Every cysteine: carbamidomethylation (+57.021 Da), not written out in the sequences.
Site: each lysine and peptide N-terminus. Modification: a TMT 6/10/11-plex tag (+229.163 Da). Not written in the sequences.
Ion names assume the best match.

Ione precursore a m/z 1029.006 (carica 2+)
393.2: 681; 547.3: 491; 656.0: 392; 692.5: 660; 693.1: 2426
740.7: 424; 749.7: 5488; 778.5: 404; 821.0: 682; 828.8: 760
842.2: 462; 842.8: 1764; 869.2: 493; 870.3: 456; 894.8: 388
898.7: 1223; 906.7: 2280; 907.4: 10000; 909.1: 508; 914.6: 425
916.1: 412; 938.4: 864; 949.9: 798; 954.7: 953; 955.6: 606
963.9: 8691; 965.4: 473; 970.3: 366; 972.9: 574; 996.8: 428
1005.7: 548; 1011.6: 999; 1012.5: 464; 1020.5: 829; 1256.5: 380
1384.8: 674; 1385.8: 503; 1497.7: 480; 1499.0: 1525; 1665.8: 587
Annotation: 393.2 (b1) | 547.3 (b3) | 693.1 (b10^2+) | 749.7 (b11^2+) | 842.8 (b12^2+) | 869.2 (b6) | 907.4 (b13^2+) | 963.9 (b14^2+) | 1011.6 (b7-H2O) | 1384.8 (b10) | 1385.8 (b10 13C) | 1497.7 (b11) | 1665.8 (b12-H2O)
Candidate peptides:
1) YPGHANCPEELWELL	confident
Modified residues: only the fixed ones
Monoisotopic mass: 2055.9927 Da
Share of listed intensity explained: 65%
Cleavages seen: 8 of 14
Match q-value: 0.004
Protein: Narbonolide/10-deoxymethynolide synthase PikA1 (PAPYR_8948, A0ABQ8U9J5)
Species: Paratrimastix pyriformis
Measured neutral mass: 2055.997 Da
Cleavage: one end was not made by the enzyme
Residues whose order the peaks leave open: P2-G3, H4-N6, C7-E10

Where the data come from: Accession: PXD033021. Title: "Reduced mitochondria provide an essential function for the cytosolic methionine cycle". Derived from Paratrimastix pyriformis. Enzymatic digestion was performed using trypsin. Run on Orbitrap Fusion, fragmented with CID. Expect fragment mass errors of up to 0.5 m/z.